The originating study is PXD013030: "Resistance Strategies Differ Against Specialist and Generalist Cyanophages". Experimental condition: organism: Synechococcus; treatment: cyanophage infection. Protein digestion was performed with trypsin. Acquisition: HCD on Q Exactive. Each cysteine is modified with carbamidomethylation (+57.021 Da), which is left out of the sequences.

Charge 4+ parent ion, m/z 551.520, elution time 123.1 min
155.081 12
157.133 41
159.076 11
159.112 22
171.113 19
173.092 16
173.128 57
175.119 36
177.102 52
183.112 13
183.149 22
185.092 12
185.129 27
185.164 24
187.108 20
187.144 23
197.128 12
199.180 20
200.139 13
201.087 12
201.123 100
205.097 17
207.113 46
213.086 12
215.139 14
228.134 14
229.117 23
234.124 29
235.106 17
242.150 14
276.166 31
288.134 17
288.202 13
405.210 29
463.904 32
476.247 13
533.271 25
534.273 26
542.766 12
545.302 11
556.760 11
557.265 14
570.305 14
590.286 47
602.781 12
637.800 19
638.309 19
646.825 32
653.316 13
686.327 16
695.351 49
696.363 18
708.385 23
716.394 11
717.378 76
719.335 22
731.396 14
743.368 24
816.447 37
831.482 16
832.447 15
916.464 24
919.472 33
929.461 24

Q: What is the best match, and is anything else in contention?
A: DLEAHGCLAVHAPLEGGAETR [very high]

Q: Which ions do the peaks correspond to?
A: 175.119 y1 | 201.123 a2 | 229.117 b2 | 276.166 y2 | 405.210 y3 | 476.247 y4 | 533.271 y5 | 590.286 y6 | 637.800 b12(2+) | 686.327 b13(2+) | 719.335 y7 | 929.461 y9

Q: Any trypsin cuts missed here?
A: None present.

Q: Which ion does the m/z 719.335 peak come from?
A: What appears at m/z 719.335 is y7, namely the last 7 residues (EGGAETR), charge 1+.

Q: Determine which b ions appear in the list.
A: b2, b12 and b13.